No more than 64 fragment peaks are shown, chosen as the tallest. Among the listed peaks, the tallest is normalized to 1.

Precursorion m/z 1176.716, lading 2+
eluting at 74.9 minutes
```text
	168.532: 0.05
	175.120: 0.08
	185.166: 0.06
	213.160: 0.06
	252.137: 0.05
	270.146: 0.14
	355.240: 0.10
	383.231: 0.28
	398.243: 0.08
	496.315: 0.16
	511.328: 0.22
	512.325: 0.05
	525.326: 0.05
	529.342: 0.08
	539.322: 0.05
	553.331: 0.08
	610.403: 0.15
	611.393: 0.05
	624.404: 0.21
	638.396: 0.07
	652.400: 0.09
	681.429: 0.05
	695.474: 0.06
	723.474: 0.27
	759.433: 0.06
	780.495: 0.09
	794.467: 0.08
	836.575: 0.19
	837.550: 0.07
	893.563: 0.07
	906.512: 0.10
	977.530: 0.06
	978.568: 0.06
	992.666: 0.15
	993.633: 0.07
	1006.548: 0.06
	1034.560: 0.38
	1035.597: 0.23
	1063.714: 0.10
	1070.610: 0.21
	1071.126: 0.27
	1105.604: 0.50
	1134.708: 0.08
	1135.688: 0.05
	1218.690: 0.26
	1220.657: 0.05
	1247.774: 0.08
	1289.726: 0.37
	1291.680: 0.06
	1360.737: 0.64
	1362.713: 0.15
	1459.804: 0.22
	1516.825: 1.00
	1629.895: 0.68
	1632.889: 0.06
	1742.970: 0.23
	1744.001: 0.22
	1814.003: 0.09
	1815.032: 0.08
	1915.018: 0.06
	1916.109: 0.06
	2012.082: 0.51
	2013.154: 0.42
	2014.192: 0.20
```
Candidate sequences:
  LVKPTAIIGVAAIAGAFTEQILR (confidence 99%)
Formula: C109H186N28O29 | Intensity explained: 50% | Bonds covered: 15 of 22 | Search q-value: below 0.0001 | Source protein: NADP-dependent malic enzyme, mitochondrial (ME3, Q16798) | Protein's organism: Homo sapiens | Precursor neutral mass: 2351.417 Da | Residues whose order the peaks leave open: L1-V2, K3-A6, T18-E19, Q20-L22
Ion assignments:
| m/z | ion |
|---|---|
| 175.120 | y1 |
| 529.342 | y4 |
| 759.433 | y6 |
| 906.512 | y7 |
| 977.530 | y8 |
| 1034.560 | y9 |
| 1105.604 | y10 |
| 1218.690 | y11 |
| 1289.726 | y12 |
| 1360.737 | y13 |
| 1459.804 | y14 |
| 1516.825 | y15 |
| 1070.610 | y21++ |
| 213.160 | b2 |
| 610.403 | b6 |
| 723.474 | b7 |
| 836.575 | b8 |
| 992.666 | b10 |
| 1134.708 | b12 |
| 624.404 | b13++ |
| 512.325 | y4-NH3 |
| 185.166 | a2 |
| 695.474 | a7 |
| 270.146 | internal PTA |
| 553.331 | internal PTAIIG |

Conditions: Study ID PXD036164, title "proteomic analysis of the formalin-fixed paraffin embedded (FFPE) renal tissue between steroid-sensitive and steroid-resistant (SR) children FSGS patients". Biological source: Homo sapiens. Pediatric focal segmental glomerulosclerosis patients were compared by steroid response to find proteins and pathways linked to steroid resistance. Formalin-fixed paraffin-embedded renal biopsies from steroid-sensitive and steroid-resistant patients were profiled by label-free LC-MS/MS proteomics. Cleaved with trypsin. Fragmentation: HCD; instrument: Q Exactive HF.